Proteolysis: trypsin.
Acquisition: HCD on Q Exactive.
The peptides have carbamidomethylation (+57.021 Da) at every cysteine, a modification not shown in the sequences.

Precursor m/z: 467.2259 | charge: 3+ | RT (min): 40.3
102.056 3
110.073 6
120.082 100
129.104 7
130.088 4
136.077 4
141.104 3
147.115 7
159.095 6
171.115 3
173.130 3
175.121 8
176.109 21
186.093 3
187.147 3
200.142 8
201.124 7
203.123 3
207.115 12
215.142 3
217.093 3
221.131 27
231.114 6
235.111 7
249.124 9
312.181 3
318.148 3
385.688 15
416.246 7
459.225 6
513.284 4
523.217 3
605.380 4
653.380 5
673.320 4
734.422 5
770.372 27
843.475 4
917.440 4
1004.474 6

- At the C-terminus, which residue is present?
  Lysine, K.

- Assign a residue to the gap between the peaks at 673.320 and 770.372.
  The two peaks differ by 97.052; this matches proline (P), residue mass 97.053.

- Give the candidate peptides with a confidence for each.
  FTFSFPCHQTK
Reliability: very high
Alternative assignments: n/a

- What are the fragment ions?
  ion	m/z
Imm-H	110.073
Imm-F	120.082
y_1-H2O	129.104
y_1-NH3	130.088
y_1	147.115
int(FS-CO)	207.115
a_2	221.131
b_2-H2O	231.114
int(FS)	235.111
b_2	249.124
y_6++	385.688
y_7++	459.225
y_4	513.284
int(PCHQ)	523.217
y_5	673.320
y_6	770.372
y_7	917.440
y_8	1004.474